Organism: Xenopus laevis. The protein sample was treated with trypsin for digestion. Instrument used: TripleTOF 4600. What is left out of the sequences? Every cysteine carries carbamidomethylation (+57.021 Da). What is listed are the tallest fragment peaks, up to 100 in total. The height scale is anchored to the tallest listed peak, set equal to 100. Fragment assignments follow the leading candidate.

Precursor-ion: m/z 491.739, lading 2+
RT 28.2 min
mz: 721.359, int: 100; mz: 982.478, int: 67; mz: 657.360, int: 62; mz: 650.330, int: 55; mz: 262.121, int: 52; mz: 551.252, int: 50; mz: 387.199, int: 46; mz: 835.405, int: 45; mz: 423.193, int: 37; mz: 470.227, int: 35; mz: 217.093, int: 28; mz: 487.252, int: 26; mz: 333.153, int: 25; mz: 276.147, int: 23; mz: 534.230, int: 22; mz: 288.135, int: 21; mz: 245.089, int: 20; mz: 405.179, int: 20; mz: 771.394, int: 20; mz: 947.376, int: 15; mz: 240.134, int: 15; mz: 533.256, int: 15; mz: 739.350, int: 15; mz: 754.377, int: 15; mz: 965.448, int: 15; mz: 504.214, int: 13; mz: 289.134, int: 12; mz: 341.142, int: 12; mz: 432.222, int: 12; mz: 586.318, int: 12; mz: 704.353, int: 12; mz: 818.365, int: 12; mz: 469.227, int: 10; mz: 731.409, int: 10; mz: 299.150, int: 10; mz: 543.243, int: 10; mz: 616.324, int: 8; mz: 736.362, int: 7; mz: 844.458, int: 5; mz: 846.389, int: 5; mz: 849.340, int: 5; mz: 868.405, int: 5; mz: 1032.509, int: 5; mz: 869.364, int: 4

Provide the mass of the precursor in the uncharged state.
First m/z − 1.00728, then × 2: 981.463 Da.

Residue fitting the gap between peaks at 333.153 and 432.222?
It works out to 99.069, which fits valine (V) (residue mass 99.068).

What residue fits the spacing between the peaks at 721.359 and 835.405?
The gap comes to 114.046. The residue that fits is asparagine (N), residue mass 114.043.

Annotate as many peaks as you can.
y(3) 423.193 | y(4) 551.252 | y(5) 650.330 | y(6) 721.359 | y(7) 835.405 | b(2) 262.121 | b(3) 333.153 | b(4) 432.222 | y(3)-H2O 405.179 | y(4)-CH4SO 487.252 | y(4)-NH3 534.230 | y(6)-CH4SO 657.360 | b(2)-NH3 245.089 | b(7)-H2O 818.365 | p 982.478 | internal VQM(ox)E 504.214

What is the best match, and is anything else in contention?
#1 FNAVQM(ox)EK, probability 0.99